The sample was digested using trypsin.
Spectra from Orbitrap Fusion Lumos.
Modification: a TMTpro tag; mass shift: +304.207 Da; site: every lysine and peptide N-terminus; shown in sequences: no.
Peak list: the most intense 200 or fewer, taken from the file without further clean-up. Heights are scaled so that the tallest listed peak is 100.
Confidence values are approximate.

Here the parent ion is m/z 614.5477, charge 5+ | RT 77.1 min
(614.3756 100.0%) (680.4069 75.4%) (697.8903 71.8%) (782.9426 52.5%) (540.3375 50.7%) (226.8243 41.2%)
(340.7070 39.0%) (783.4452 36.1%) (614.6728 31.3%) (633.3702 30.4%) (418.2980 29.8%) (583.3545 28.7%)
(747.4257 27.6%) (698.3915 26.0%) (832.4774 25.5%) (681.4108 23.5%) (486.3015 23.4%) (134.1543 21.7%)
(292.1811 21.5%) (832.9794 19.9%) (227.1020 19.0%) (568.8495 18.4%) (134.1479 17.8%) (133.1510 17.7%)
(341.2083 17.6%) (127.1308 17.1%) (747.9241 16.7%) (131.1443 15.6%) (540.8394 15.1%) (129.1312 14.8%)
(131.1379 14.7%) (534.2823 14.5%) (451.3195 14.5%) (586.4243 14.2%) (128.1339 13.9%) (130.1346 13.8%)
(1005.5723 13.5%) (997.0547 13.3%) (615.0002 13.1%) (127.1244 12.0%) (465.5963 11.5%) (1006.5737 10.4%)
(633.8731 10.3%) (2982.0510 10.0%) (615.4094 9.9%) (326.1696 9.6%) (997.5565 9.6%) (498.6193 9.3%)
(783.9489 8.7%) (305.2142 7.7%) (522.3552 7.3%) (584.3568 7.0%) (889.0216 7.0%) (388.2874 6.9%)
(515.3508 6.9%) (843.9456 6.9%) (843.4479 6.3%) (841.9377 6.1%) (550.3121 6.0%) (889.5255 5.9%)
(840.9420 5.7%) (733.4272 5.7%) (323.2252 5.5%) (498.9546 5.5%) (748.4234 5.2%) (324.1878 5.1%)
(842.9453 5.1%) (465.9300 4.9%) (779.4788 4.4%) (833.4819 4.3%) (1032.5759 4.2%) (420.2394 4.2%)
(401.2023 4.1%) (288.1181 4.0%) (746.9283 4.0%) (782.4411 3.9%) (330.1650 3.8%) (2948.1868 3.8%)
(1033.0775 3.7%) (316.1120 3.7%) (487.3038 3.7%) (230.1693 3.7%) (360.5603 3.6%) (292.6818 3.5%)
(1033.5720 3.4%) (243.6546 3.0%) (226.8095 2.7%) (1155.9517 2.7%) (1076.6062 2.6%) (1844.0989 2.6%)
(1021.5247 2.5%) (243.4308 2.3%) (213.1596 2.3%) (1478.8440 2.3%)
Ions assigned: 680.4069 y6, 697.8903 b7(2+), 782.9426 b9(2+), 540.3375 b4(2+), 340.7070 y6(2+), 783.4452 b9(2+) isotope, 633.3702 b6(2+), 583.3545 y5, 747.4257 b8(2+), 698.3915 b7(2+) isotope, 832.4774 b10(2+), 681.4108 y6 isotope, 486.3015 y4, 134.1543 tag reporter, 292.1811 y5(2+), 832.9794 b10(2+) isotope, 227.1020 internal PE, 568.8495 b5(2+), 134.1479 tag reporter, 133.1510 tag reporter, 341.2083 y6(2+) isotope, 127.1308 tag reporter, 747.9241 b8(2+) isotope, 131.1443 tag reporter, 540.8394 b4(2+) isotope, 129.1312 tag reporter, 131.1379 tag reporter, 534.2823 b2, 128.1339 tag reporter, 130.1346 tag reporter, 1005.5723 y9, 997.0547 b13(2+), 127.1244 tag reporter, 1006.5737 y9 isotope, 633.8731 b6(2+) isotope, 326.1696 internal PEV, 997.5565 b13(2+) isotope, 783.9489 b9(2+) 2nd isotope, 305.2142 intact tag, 584.3568 y5 isotope, 889.0216 b11(2+), 889.5255 b11(2+) isotope, 748.4234 b8(2+) 2nd isotope, 779.4788 y7, 833.4819 b10(2+) 2nd isotope, 1032.5759 b14(2+), 420.2394 b1, 401.2023 internal LTDA, 288.1181 internal TDA, 330.1650 internal LTD, 1033.0775 b14(2+) isotope, 316.1120 internal GEE, 487.3038 y4 isotope, 292.6818 y5(2+) isotope, 1033.5720 b14(2+) 2nd isotope, 243.6546 y4(2+), 1076.6062 y10, 213.1596 internal VL
Best match: DNIKGEEVAVLTDAPEVPPPITR
Confidence in the match: very high
Modifications: only the fixed ones | Error: -1.0 ppm | Matched intensity: 71% | Cleavage: one end was not made by the enzyme | Stretches of unproven order: I3-K4, T12-D13, P15-E16, P20-R23